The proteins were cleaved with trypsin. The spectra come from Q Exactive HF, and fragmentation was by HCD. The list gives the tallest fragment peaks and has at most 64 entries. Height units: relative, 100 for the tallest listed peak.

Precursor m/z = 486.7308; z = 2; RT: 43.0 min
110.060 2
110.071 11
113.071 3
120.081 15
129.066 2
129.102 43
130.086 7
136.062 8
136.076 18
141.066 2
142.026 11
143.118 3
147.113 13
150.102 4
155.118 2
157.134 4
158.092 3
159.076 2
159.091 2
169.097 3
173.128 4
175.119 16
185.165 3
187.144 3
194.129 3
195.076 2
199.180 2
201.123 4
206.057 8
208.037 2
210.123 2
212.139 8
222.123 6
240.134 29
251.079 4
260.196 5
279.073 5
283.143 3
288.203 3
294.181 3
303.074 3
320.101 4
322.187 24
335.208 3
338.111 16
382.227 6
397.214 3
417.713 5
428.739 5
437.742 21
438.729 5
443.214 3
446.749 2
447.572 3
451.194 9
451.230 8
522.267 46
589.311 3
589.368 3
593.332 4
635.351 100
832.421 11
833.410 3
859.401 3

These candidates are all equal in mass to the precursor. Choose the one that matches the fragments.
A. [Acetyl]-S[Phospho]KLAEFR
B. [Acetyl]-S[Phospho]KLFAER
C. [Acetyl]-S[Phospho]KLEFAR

(A)
Per candidate, the matched b and y ions number 8 for A, 6 for B and 6 for C.

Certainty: 0.98
Annotation: 635.351 y5 | 522.267 y4 | 240.134 b2-H3PO4 | 322.187 y2 | 437.742 parent-H3PO4^2+ | 338.111 b2 | 175.119 y1 | 120.081 imm. F | 451.194 b3 | 451.230 y3 | 382.227 y6^2+ | 320.101 b2-H2O | 158.092 y1-NH3